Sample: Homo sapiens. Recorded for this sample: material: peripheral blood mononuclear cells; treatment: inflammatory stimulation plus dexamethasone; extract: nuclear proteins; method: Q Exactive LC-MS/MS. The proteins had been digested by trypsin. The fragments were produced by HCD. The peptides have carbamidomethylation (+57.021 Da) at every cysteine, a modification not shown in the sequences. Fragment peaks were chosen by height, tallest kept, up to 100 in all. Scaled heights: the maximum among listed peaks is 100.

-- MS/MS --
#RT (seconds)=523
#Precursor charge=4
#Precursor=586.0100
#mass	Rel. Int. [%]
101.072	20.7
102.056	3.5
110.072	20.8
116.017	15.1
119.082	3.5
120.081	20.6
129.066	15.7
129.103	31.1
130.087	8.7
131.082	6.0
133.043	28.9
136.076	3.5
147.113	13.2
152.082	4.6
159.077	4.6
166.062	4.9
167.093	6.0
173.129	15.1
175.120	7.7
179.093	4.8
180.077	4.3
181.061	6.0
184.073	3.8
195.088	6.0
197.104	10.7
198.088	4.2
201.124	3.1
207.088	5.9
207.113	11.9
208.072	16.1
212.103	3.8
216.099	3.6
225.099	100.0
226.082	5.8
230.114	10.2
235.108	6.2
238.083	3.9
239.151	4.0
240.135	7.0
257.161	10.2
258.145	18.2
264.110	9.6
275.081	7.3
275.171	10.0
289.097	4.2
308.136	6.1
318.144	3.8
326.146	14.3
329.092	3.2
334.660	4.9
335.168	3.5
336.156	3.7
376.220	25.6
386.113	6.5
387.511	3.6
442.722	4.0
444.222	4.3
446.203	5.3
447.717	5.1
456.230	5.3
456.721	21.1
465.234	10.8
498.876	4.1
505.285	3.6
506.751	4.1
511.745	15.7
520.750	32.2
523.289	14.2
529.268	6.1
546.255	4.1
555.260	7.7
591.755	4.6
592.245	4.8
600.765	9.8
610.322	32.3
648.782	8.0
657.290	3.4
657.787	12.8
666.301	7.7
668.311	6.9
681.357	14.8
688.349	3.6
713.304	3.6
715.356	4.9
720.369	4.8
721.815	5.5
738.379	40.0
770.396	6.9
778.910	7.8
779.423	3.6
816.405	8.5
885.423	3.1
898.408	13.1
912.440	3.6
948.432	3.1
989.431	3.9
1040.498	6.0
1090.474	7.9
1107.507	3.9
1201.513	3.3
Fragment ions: 101.072 -> Imm-Q; 102.056 -> Imm-E; 110.072 -> Imm-H; 120.081 -> Imm-F; 129.066 -> internal GA; 129.103 -> y1-H2O; 130.087 -> y1-NH3; 131.082 -> internal TG-CO; 133.043 -> Imm-C(cam); 147.113 -> y1; 159.077 -> internal TG; 197.104 -> a2; 198.088 -> internal GAS-H2O; 207.088 -> b2-H2O; 207.113 -> internal SF-CO; 212.103 -> internal TQ-H2O; 216.099 -> internal GAS; 225.099 -> b2; 230.114 -> internal TQ; 235.108 -> internal SF; 257.161 -> y2-H2O; 258.145 -> y2-NH3; 275.081 -> internal CN; 275.171 -> y2; 289.097 -> internal QC; 308.136 -> b3-H2O; 318.144 -> internal SFT-H2O; 326.146 -> b3; 334.660 -> b6^2; 336.156 -> internal SFT; 376.220 -> y3; 444.222 -> internal TGER; 447.717 -> b8-H2O^2; 456.721 -> b8^2; 511.745 -> b9-H2O^2; 520.750 -> b9^2; 523.289 -> y4; 591.755 -> b10-H2O^2; 600.765 -> b10^2; 610.322 -> y5; 648.782 -> b11-H2O^2; 657.787 -> b11^2; 668.311 -> b6; 681.357 -> y6; 713.304 -> b12-NH3^2; 720.369 -> y7-H2O; 721.815 -> b12^2; 738.379 -> y7; 898.408 -> y8; 912.440 -> b8; 1040.498 -> b9
Sequences that fit: {"SHTGERPFQCNQCGASFTQK at M+1": "90%"}
Modifications: only the fixed ones
Calculated mass: 2339.0171 Da
Matched intensity: 71%
Cleavages seen: 15 of 19